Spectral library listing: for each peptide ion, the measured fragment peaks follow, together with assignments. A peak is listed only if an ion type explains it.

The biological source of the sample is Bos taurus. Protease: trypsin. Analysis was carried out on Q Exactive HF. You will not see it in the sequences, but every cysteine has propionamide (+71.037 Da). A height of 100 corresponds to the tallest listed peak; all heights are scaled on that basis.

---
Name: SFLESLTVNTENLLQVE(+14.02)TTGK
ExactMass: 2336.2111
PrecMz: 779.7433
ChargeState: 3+
masses: [173.129,200.139,201.123,204.135,207.113,215.139,216.097,228.134,233.165,235.107,242.148,243.134,261.161,305.182,312.153,315.164,330.167,345.138,348.191,379.704,406.228,477.235,549.285,648.356,759.386,776.415,859.456,889.499,1002.585,1116.622,1245.678,1346.715,1460.754]
heights: [14.9,13.7,15.7,25.9,100.0,14.0,9.3,10.7,10.5,87.1,10.0,26.5,8.3,31.7,12.1,11.9,8.1,8.2,29.2,8.8,32.3,14.0,45.7,65.1,39.7,72.4,20.8,90.1,22.4,42.4,14.0,11.9,19.8]
ion: ["internal SL-CO","internal NL-CO","internal SL","y2+","a2+","internal LT","internal NT","internal NL","internal FL-CO","b2+","internal LQ","internal LE","internal FL","y3+","internal LES-H2O","internal TVN","internal LES","internal NTE","b3+","y7-H2O++","y4+","b4+","y5+","y6+","y7-NH3+","y7+","b8-H2O+","y8+","y9+","y10+","y11+","y12+","y13+"]
Confidence in the match: 90%

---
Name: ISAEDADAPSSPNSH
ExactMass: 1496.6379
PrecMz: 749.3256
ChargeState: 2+
masses: [159.076,183.113,201.122,243.107,254.150,316.113,454.202,541.235,725.319,911.382,1097.450]
heights: [15.6,21.1,15.8,16.4,36.1,13.5,53.8,24.0,100.0,26.3,30.0]
ion: ["internal SA","b2-H2O+","b2+","y2+","b3-H2O+","internal AED","y4+","y5+","y7+","y9+","y11+"]
Confidence in the match: 99%

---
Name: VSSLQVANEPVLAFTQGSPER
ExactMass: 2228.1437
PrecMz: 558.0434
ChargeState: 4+
masses: [159.114,175.119,187.108,256.132,310.213,311.173,328.160,329.180,384.189,401.213,440.211,488.247,497.272,515.280,545.268,596.339,614.347,673.324,774.374,782.397,921.442,992.477,1105.560,1220.651]
heights: [9.8,25.0,10.7,12.5,13.5,12.3,14.3,19.7,13.9,33.2,12.5,15.5,45.7,27.3,100.0,13.8,22.5,28.1,24.8,11.6,19.1,23.3,20.8,15.4]
ion: ["a2+","y1+","b2+","b3-H2O+","internal PVL","internal SLQ-H2O","y6-H2O++","internal SLQ","y3-NH3+","y3+","internal NEPV","y4+","b5-H2O+","b5+","y5+","b6-H2O+","b6+","y6+","y7+","b8-NH3+","y8+","y9+","y10+","b12-NH3+"]
Confidence in the match: 99%

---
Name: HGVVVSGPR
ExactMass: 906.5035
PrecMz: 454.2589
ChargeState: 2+
masses: [70.066,72.081,110.072,112.086,167.092,175.118,195.088,276.144,294.154,515.291,614.361,713.427,770.451]
heights: [34.7,46.7,100.0,6.7,8.3,64.0,68.9,14.8,15.2,8.2,23.9,15.0,28.9]
ion: ["immonium P","immonium V","immonium H","immonium R-NH3","a2+","y1+","b2+","b3-H2O+","b3+","y5+","y6+","y7+","y8+"]
Confidence in the match: 99%